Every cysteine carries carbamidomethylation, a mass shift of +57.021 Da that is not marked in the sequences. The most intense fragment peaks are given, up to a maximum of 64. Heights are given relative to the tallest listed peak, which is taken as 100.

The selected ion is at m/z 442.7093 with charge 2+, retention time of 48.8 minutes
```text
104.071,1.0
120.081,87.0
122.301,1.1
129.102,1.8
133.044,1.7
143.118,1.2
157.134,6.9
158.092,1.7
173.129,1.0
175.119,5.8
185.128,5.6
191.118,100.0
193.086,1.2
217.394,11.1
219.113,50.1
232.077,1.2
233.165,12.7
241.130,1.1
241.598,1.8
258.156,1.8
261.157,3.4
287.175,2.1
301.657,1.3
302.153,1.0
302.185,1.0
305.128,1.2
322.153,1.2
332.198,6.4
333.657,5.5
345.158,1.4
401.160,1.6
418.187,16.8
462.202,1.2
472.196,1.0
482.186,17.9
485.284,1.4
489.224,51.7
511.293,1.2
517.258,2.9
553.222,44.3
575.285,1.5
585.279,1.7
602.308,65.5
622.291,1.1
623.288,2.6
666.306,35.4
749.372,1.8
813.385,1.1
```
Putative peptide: AFLACM(ox)R, 99%
Chemical formula: C37H61N11O10S2; Calculated mass: 883.4044 Da; Precursor error: -0.4 ppm; Bonds covered: 5 of 6; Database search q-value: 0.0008; Source protein: Constitutive coactivator of PPAR-gamma-like protein 1 (FAM120A, Q9NZB2); Measured neutral mass: 883.404 Da; Order not fixed by the main ion series: A1-F2
Fragment annotation: 175.119 y1 | 322.153 y2 | 482.186 y3 | 553.222 y4 | 666.306 y5 | 333.657 y5(2+) | 219.113 b2 | 332.198 b3 | 158.092 y1-NH3 | 258.156 y2-CH4SO | 305.128 y2-NH3 | 418.187 y3-CH4SO | 489.224 y4-CH4SO | 602.308 y5-CH4SO | 301.657 y5-CH4SO(2+) | 749.372 y6-CH4SO | 191.118 a2 | 157.134 int(LA-CO) | 185.128 int(LA) | 232.077 int(AC) | 233.165 int(FL-CO) | 261.157 int(FL) | 345.158 int(LAC) | 120.081 Imm-F | 133.044 Imm-C(cam)

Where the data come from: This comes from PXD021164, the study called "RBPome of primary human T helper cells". Sample: Homo sapiens. Recorded for this sample: material: CD4+ T helper cells (TH0 culture); treatment: UV crosslinking; extract: oligo-dT RNA interactome capture eluate, RNase treated. Digest: trypsin. Instrument: Q Exactive HF (fragmentation by HCD).